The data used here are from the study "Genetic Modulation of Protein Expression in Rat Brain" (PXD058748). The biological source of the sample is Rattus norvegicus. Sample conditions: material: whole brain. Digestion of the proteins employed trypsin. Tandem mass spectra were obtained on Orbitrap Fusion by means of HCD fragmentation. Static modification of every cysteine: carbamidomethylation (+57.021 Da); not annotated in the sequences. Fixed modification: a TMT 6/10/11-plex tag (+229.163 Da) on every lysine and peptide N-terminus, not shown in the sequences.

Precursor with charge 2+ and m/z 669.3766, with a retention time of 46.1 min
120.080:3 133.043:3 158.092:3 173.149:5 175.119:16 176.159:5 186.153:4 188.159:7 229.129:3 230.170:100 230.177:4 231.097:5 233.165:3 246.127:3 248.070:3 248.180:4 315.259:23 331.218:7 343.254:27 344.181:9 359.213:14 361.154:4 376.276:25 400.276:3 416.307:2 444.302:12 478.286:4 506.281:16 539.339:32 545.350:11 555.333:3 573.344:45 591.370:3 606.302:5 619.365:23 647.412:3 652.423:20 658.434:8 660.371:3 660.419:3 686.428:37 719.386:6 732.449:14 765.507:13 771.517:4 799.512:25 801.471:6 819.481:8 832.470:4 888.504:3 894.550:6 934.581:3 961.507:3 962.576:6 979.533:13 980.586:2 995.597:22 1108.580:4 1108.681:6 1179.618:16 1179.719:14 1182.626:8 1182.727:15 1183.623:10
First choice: EFILSCLAR
Conf.: 0.99
Other candidates: none in contention
Precursor mass error: +0.8 ppm | Bond coverage: 6 of 8 | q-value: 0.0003 | Stretches of unproven order: C6-A8
Peak labels: 230.170 is tag ion; 619.365 is b3+; 506.281 is b2+; 175.119 is y1+; 732.449 is b4+; 359.213 is b1+; 979.533 is y8+; 819.481 is b5+; 331.218 is a1+; 801.471 is b5-H2O+; 719.386 is y6+; 606.302 is y5+; 832.470 is y7+; 478.286 is a2+; 361.154 is internal LSC; 158.092 is y1-NH3+; 591.370 is a3+; 660.371 is parent-H2O++; 229.129 is y2-NH3+; 133.043 is imm(C(cam)); 120.080 is imm(F); 961.507 is b6-H2O+
Likely also present: ITELLYK (2+), giving 376.276 is y1+; 444.302 is b2+; 539.339 is y2+; 573.344 is b3+; 652.423 is y3+; 686.428 is b4+; 765.507 is y4+; 799.512 is b5+; 894.550 is y5+; 962.576 is b6+; 995.597 is y6+